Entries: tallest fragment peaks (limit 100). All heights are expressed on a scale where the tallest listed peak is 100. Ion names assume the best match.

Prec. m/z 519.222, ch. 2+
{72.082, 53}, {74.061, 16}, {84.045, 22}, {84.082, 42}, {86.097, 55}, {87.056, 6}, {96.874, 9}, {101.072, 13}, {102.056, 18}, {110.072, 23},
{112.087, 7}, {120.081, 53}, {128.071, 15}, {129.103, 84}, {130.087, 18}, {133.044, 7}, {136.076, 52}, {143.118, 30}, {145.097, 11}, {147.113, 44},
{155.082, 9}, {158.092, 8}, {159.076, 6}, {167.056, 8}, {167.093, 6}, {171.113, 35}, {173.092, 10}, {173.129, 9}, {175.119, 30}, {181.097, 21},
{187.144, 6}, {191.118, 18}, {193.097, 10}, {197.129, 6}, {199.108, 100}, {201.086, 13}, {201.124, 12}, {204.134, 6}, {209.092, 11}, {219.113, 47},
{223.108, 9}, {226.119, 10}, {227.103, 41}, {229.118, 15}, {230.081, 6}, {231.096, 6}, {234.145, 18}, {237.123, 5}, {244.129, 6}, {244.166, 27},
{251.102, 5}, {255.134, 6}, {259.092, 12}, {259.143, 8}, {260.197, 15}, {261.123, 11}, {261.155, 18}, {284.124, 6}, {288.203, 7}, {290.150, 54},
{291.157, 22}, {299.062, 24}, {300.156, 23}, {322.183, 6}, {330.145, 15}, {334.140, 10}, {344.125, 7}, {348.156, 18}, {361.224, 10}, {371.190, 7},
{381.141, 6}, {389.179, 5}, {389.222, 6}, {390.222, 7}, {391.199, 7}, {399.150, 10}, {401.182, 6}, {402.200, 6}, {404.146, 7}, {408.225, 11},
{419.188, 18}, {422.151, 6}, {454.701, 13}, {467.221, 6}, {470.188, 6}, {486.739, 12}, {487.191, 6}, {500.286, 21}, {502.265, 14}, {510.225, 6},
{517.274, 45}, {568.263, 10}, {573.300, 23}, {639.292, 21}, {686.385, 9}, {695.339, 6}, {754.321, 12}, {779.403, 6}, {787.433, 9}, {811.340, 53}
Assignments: 147.113 -> y1, 261.155 -> y2, 408.225 -> y3, 639.292 -> y5, 754.321 -> y6, 811.340 -> y7, 227.103 -> b2, 284.124 -> b3, 399.150 -> b4, 470.188 -> b5, 129.103 -> y1-18, 130.087 -> y1-17, 244.129 -> y2-17, 391.199 -> y3-17, 209.092 -> b2-18, 381.141 -> b4-18, 128.071 -> a1, 199.108 -> a2, 422.151 -> C(cam)FN internal, 84.045 -> imm(E-18), 84.082 -> imm(K-17), 87.056 -> imm(N), 102.056 -> imm(E), 120.081 -> imm(F), 133.044 -> imm(C(cam))
Proposed sequence: (+26)-EAGDAC(cam)FNK
Match probability: 0.75
Runners-up: another sequence or form (0.25)

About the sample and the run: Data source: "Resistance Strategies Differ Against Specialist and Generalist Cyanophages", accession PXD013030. Experimental condition: organism: Synechococcus; treatment: cyanophage infection. Digestion protease: trypsin. The fragmentation method was HCD, and the measurements were made on Q Exactive.